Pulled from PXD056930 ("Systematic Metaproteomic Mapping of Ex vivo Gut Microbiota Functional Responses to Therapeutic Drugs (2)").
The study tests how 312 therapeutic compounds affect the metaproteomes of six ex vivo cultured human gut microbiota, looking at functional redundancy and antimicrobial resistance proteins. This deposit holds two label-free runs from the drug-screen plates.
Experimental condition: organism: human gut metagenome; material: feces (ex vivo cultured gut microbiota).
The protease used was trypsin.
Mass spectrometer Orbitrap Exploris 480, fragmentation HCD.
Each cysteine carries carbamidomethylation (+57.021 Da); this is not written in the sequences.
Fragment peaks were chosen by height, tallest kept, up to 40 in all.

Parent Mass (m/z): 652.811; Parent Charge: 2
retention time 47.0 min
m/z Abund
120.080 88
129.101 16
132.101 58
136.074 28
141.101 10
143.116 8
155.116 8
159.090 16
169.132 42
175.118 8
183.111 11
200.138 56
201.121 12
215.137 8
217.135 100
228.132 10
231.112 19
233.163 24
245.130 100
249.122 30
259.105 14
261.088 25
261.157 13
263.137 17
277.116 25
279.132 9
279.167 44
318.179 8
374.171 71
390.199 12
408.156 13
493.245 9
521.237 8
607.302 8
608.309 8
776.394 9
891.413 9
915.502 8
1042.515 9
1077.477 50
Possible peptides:
* NIGEDVEEMLR	0.70
Peak annotations:
y1 175.12
a2 200.14
b2 228.13
y6 776.39
y7 891.41
y9 1077.48